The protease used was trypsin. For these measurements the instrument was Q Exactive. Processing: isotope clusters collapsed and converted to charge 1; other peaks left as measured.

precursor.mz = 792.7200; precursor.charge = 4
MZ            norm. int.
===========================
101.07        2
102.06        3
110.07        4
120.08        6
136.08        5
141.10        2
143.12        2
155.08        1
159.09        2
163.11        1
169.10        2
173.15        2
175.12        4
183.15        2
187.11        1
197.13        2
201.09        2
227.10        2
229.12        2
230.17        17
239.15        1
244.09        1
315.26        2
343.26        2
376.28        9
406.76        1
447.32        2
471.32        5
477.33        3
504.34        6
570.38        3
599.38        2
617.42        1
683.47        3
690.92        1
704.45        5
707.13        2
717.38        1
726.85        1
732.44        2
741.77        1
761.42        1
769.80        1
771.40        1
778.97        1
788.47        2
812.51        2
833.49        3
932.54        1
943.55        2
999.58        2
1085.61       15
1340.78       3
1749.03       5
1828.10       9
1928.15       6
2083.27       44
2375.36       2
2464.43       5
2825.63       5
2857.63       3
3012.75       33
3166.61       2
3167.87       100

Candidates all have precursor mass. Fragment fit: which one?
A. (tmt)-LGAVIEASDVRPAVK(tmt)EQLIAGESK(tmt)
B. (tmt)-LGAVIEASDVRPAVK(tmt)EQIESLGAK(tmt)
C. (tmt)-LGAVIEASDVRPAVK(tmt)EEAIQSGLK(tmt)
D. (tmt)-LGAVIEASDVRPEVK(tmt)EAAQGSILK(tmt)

Candidate B, (tmt)-LGAVIEASDVRPAVK(tmt)EQIESLGAK(tmt). The number of matched b and y ions is 12 for A, 17 for B, 12 for C and 12 for D.

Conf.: confident, 99%
Fragment matches:
y1 376.28
y2 447.32
y3 504.34
y4 617.42
y5 704.45
y6 833.49
y13 1828.10
y15 2083.27
y23 2825.63
b1 343.26
b3 471.32
b4 570.38
b5 683.47
b6 812.51
b9 1085.61
b11 1340.78
b19 2464.43
a1 315.26
precursor-NH3 4+ 788.47
precursor 3167.87
Imm-Q 101.07
Imm-E 102.06
intact tag 230.17